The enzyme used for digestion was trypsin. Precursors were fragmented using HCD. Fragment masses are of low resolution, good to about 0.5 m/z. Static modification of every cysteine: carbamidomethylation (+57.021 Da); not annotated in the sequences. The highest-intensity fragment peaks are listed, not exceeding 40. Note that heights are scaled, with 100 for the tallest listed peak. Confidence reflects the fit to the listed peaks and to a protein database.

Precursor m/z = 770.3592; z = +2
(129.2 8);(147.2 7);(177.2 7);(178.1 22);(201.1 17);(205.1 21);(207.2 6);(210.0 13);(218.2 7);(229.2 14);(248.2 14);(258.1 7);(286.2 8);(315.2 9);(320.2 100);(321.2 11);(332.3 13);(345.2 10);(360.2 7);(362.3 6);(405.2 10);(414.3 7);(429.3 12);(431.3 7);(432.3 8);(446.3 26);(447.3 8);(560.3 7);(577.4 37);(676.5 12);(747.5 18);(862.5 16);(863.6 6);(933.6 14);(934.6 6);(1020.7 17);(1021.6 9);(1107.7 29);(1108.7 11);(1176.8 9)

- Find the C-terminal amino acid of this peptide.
  K, lysine.

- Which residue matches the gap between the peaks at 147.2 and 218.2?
  A residue mass of 71.0, that of alanine (A), matches the observed gap of 71.0.

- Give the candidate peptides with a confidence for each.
  FGDLSSADAVMNNAK
Match confidence: 99%

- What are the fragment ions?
  129.2 y1-18
147.2 y1
177.2 a2
201.1 y2-17
205.1 b2
218.2 y2
315.2 y3-17
320.2 b3
332.3 y3
405.2 a4
429.3 y4-17
446.3 y4
447.3 y4 13C
560.3 y5-17
577.4 y5
676.5 y6
747.5 y7
862.5 y8
863.6 y8 13C
933.6 y9
934.6 y9 13C
1020.7 y10
1021.6 y10 13C
1107.7 y11
1108.7 y11 13C